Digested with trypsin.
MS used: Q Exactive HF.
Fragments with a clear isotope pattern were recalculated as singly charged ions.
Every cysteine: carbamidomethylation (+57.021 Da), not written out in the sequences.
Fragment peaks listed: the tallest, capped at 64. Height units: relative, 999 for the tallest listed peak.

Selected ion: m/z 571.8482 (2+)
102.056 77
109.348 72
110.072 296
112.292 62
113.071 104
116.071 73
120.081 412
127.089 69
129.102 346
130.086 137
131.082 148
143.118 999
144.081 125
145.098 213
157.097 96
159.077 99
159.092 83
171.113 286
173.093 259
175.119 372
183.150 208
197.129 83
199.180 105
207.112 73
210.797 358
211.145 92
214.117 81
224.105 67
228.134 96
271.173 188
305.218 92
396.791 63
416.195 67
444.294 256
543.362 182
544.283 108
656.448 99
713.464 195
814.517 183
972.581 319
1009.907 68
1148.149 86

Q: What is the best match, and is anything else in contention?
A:
- GLGTTGLVGVIR (confident)

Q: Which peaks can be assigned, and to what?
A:
175.12 y1
444.29 y4
543.36 y5
656.45 y6
713.46 y7
814.52 y8
972.58 y10
171.11 b2
228.13 b3
271.17 y2-NH3
143.12 a2
129.10 internal VG-CO
131.08 internal GT-CO
157.10 internal VG
159.08 internal GT

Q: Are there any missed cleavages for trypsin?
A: Zero.

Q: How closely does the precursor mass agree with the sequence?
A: The calculated value is m/z 571.8482, and the resulting error is -0.1 ppm.

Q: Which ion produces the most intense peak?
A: The ion at m/z 143.118 is a2, corresponding to the first 2 residues (GL), charge 1+, minus CO.

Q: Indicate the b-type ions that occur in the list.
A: b2 and b3.